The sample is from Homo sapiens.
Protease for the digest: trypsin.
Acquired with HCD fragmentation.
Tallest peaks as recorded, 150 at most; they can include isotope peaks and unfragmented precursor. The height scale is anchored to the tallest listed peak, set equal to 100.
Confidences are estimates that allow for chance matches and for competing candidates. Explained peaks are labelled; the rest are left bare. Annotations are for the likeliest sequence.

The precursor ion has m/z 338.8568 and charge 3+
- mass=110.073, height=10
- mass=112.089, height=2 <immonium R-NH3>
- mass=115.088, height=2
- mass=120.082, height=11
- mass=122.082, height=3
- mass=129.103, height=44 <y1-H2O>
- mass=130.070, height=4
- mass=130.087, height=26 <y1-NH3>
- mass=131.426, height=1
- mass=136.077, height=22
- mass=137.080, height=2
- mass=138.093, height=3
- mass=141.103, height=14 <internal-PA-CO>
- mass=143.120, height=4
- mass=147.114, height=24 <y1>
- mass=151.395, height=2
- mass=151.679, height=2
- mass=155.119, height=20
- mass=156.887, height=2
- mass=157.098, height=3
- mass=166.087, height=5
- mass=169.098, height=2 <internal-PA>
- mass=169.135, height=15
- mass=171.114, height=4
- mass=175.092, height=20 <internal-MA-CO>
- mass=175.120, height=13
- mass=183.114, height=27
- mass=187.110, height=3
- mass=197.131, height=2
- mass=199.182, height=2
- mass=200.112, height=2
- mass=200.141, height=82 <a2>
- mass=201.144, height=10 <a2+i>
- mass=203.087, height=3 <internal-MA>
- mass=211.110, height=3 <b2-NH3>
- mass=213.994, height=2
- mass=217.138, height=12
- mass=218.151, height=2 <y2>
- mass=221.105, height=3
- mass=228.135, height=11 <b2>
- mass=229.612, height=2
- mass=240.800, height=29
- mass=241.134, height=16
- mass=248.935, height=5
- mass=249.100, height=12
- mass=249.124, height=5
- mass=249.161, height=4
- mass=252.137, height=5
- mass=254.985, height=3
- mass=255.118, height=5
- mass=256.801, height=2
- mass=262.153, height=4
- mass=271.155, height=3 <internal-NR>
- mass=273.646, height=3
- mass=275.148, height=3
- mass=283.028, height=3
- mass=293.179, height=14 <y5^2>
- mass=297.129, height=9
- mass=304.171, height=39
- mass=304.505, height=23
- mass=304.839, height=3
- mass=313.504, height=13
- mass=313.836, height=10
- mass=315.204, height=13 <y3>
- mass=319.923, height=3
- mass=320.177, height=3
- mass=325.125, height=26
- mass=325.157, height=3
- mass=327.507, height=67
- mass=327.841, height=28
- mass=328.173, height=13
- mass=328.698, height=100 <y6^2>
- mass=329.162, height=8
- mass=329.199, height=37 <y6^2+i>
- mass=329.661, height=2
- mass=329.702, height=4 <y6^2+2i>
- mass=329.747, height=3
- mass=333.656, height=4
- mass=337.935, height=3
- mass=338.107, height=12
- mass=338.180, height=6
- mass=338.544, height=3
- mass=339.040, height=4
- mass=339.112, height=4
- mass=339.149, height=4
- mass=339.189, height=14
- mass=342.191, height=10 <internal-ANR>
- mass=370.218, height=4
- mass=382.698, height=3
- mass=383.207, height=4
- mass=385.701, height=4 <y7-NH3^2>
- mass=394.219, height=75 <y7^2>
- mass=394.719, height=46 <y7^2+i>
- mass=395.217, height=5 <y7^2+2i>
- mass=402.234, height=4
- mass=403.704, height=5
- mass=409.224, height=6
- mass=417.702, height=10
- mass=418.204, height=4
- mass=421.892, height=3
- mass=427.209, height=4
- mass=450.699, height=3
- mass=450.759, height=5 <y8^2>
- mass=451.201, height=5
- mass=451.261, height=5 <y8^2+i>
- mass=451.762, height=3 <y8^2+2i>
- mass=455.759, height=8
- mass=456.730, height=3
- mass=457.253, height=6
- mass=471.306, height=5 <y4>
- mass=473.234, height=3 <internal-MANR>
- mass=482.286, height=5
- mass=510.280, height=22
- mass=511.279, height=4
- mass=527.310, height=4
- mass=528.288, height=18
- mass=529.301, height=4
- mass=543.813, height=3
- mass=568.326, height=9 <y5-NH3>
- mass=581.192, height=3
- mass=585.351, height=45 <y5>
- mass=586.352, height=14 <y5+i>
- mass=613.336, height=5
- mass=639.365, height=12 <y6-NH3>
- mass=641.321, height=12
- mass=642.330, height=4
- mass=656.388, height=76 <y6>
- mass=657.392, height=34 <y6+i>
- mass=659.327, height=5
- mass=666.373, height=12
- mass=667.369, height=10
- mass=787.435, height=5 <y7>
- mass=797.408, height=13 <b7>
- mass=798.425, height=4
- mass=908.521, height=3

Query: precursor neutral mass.
Mass (neutral) 1013.549 Da, computed as (m/z − 1.00728) × 3.

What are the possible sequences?
NLMANRPAK
Confidence in the match: high, 99%

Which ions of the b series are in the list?
b2 and b7.